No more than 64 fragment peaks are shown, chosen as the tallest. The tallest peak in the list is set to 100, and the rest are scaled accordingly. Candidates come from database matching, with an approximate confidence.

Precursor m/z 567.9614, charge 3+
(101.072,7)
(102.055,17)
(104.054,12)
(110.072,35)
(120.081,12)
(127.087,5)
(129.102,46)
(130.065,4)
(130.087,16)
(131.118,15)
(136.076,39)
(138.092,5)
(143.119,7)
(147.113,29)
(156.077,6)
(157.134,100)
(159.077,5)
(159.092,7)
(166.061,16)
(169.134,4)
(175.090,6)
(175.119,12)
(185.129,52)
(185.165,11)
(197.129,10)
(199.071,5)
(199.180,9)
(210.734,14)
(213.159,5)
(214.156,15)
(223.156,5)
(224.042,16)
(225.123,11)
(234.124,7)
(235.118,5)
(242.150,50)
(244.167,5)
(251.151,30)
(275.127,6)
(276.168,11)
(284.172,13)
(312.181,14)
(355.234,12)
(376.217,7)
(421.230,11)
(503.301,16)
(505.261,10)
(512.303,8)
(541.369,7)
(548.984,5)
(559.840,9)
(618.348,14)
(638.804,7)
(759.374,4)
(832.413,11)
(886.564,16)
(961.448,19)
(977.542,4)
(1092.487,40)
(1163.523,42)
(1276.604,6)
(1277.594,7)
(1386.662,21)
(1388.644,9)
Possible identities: unassigned
Measured neutral mass: 1700.862 Da

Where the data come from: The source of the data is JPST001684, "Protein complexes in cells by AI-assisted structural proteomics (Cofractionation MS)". Organism: Bacillus subtilis subsp. subtilis str. 168. Enzyme: trypsin. Spectrometer: Q Exactive.